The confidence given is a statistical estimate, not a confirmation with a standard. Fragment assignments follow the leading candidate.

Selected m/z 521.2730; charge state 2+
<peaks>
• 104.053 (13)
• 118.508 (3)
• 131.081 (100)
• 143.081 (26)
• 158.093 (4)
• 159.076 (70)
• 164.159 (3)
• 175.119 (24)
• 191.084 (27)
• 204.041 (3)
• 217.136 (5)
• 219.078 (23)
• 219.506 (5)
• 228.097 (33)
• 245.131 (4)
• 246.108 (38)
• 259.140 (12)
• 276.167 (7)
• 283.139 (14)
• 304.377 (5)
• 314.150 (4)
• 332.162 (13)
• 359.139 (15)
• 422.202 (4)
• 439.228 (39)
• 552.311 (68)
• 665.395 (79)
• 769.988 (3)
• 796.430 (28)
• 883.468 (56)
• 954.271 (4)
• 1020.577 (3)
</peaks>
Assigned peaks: 104.053 imm. M, 131.081 a2, 158.093 y1-NH3, 159.076 b2, 175.119 y1, 191.084 SM-CO internal, 217.136 ML-CO internal, 219.078 SM internal, 228.097 b3-H2O, 245.131 ML internal, 246.108 b3, 259.140 y2-NH3, 276.167 y2, 314.150 SML-H2O internal, 332.162 SML internal, 359.139 b4-H2O, 422.202 y3-NH3, 439.228 y3, 552.311 y4, 665.395 y5, 796.430 y6, 883.468 y7
Possible identities: {"SASMLIYTR": "99%"}
Modified residues: none | Molecular formula: C45H76N12O14S | Calculated monoisotopic mass: 1040.5325 Da | Error: -1.0 ppm | Bonds covered: 7 of 8 | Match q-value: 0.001 | Measured neutral mass: 1040.531 Da

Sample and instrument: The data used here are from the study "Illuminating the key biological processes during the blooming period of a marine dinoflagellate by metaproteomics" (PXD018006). Organism of origin: Prorocentrum donghaiense. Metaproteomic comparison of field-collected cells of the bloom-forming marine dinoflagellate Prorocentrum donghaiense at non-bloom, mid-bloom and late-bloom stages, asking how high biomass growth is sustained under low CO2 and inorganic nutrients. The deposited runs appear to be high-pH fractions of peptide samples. Recorded for this sample: material: cells (field phytoplankton); setting: coastal sea, dinoflagellate bloom area; extract: tryptic peptides, high-pH reversed-phase fraction. Peptides were produced with trypsin as the protease. The mass spectrometer used was Q Exactive HF, with HCD as the fragmentation method.